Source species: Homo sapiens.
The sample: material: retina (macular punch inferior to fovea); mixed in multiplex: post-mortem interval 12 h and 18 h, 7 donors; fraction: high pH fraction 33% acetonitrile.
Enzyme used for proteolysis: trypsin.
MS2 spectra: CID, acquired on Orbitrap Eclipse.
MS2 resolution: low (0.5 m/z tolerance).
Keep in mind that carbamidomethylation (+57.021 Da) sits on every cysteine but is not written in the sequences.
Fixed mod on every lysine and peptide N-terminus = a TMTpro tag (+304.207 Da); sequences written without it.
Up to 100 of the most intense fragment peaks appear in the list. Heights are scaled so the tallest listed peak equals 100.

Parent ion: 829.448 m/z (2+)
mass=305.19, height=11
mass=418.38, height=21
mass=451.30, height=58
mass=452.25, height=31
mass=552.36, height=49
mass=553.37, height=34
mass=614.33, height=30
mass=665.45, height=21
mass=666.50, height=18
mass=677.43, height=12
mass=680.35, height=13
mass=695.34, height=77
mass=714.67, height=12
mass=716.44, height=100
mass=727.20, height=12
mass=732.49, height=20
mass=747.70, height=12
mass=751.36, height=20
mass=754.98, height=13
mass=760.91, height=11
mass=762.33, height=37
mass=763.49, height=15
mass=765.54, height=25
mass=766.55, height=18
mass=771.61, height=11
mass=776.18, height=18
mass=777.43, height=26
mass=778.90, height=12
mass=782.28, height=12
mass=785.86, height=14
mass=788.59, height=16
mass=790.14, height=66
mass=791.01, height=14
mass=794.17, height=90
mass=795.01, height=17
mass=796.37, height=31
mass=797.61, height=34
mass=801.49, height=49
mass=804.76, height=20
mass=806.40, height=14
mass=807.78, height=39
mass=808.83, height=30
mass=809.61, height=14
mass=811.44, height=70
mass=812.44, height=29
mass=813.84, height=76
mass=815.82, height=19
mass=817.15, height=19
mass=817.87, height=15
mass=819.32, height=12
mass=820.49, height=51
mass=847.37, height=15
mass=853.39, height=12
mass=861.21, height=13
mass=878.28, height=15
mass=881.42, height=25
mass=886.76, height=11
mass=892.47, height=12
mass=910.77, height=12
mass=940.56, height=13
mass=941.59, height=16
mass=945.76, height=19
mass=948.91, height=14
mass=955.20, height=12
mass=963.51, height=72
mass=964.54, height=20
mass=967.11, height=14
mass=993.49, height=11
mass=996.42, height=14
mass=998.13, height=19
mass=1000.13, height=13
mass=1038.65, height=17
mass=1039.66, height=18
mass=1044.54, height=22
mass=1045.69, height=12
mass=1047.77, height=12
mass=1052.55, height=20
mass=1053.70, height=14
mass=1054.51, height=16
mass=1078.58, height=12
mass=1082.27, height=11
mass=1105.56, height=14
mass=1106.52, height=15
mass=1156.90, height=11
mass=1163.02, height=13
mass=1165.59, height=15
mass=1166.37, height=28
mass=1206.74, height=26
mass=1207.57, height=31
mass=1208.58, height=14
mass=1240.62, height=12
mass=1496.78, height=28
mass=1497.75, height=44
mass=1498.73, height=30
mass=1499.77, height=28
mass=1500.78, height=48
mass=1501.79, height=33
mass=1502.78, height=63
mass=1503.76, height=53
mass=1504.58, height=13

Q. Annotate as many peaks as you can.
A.
451.30  y1 +K
614.33  y2 +Y
777.43  y3 +Y
963.51  y4 +W
1078.58  y5 +D
1206.74  y6 +Q
695.34  b3 +FQD
881.42  b4 +W
1044.54  b5 +Y
1207.57  b6 +Y
677.43  b3-H2O
552.36  a2
820.49  parent-H2O 2+
964.54  y4 M+1
1045.69  b5 M+1
1208.58  b6 M+1

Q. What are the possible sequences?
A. FQDWYYK (prob. 0.99)

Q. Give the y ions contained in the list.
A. y1, y2, y3, y4, y5 and y6.